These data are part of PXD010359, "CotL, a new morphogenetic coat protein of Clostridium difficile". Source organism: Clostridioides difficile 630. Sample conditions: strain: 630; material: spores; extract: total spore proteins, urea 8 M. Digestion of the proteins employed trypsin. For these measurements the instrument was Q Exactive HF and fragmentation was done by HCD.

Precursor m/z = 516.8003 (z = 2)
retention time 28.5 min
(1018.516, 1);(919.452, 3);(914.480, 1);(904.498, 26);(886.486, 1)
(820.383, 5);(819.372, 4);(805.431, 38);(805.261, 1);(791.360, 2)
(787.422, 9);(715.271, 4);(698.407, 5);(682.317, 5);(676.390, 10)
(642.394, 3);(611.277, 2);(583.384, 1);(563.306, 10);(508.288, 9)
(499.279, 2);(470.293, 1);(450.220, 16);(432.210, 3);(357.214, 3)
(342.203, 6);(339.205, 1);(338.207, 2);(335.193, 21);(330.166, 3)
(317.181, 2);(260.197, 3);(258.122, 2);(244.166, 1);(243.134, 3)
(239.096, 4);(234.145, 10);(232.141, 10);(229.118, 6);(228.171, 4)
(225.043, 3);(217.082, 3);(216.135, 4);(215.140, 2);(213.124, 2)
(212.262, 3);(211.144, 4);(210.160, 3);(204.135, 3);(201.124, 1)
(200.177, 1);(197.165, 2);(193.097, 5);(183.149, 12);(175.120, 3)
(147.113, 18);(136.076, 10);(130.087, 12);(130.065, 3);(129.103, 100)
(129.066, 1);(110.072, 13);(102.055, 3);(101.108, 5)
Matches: {"KVELIDTSK": "99%"}
Elemental formula: C45H81N11O16
Error: -0.2 ppm
Backbone bonds with an ion: 8 of 8
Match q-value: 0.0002
Residues whose order the peaks leave open: none
Matched peaks:
* 147.113 = y1+
* 234.145 = y2+
* 335.193 = y3+
* 450.220 = y4+
* 563.306 = y5+
* 676.390 = y6+
* 805.431 = y7+
* 904.498 = y8+
* 228.171 = b2+
* 357.214 = b3+
* 470.293 = b4+
* 583.384 = b5+
* 698.407 = b6+
* 886.486 = b8+
* 129.103 = y1-H2O+
* 130.087 = y1-NH3+
* 216.135 = y2-H2O+
* 317.181 = y3-H2O+
* 432.210 = y4-H2O+
* 787.422 = y7-H2O+
* 210.160 = b2-H2O+
* 211.144 = b2-NH3+
* 339.205 = b3-H2O+
* 101.108 = a1+
* 200.177 = a2+
* 508.288 = parent-NH3++
* 201.124 = int VE-CO
* 215.140 = int EL-CO
* 217.082 = int DT
* 229.118 = int VE
* 243.134 = int EL
* 330.166 = int IDT
* 342.203 = int VEL
* 102.055 = imm E